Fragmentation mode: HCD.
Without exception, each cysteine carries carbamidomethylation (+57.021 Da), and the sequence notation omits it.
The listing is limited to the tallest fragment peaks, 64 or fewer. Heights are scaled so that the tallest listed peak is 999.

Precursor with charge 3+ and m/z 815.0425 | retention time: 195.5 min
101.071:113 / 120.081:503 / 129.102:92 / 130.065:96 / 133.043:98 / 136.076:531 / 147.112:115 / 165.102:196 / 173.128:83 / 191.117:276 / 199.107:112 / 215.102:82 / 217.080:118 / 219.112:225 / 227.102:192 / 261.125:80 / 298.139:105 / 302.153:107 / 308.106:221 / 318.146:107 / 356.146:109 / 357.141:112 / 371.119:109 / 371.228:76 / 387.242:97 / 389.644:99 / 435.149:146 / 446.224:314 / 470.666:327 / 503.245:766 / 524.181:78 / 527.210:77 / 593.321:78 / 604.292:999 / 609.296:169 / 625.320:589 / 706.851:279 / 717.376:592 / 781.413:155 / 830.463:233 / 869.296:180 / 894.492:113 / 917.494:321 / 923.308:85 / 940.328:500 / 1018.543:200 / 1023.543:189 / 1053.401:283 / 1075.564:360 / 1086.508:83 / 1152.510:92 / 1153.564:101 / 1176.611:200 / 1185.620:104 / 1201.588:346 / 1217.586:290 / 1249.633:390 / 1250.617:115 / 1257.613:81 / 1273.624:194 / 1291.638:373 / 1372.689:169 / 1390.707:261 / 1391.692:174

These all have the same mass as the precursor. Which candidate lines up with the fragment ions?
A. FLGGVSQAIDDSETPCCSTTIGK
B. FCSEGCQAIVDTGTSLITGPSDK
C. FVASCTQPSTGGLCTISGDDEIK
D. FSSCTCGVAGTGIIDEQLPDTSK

Candidate B: FCSEGCQAIVDTGTSLITGPSDK. The counts of b and y ions that match are 1 for A, 16 for B, 2 for C and 1 for D.

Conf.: very high
Assignments:
Imm-Q: 101.071
Imm-F: 120.081
y1-H2O: 129.102
Imm-C(cam): 133.043
y1: 147.112
y4-NH3 2+: 215.102
int SE: 217.080
b2: 308.106
int GPSD: 357.141
y4: 446.224
y5: 503.245
b4: 524.181
y6: 604.292
y7: 717.376
y8: 830.463
b7: 869.296
y9: 917.494
b8-NH3: 923.308
b8: 940.328
y10: 1018.543
y11: 1075.564
y12: 1176.611
y13-H2O: 1273.624
y13: 1291.638
y14-H2O: 1372.689
y14: 1390.707